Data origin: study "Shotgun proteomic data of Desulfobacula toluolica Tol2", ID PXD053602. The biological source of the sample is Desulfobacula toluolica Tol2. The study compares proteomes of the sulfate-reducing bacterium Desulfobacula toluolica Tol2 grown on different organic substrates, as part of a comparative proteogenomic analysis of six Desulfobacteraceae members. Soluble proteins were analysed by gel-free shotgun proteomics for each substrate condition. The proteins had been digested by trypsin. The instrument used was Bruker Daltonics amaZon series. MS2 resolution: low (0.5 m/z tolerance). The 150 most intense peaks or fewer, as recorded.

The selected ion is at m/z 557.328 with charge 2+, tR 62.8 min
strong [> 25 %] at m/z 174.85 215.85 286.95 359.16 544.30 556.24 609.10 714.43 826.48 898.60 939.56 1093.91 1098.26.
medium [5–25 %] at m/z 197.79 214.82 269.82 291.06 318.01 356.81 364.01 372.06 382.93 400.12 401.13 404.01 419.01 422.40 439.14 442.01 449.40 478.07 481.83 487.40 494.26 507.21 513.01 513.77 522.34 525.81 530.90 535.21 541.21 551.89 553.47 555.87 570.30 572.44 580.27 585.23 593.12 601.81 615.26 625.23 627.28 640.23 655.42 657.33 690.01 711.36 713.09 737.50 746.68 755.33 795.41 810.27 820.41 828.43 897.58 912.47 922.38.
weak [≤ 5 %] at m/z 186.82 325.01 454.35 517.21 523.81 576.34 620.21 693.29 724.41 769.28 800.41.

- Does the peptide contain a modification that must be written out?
  Nope.

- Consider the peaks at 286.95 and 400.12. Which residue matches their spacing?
  The match is leucine or isoleucine (L/I): gap 113.17, residue mass 113.08.

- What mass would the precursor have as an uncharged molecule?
  1112.641 Da, obtained as 2 × (m/z − 1.00728).

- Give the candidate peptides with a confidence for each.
  * SQALGLGQAIR | 0.99

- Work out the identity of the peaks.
  174.85 y1 | 215.85 b2 | 286.95 b3 | 359.16 y3 | 372.06 a4 | 400.12 b4 | 439.14 b5-H2O | 487.40 y4 | 513.77 y10++ | 544.30 y5 | 570.30 b6 | 627.28 b7 | 640.23 y6-NH3 | 657.33 y6 | 714.43 y7 | 737.50 b8-H2O | 755.33 b8 | 826.48 b9 | 898.60 y9 | 922.38 b10-NH3 | 939.56 b10

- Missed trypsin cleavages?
  None.

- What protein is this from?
  Flagellin (flaB, K0NJM0), residues 56 to 66.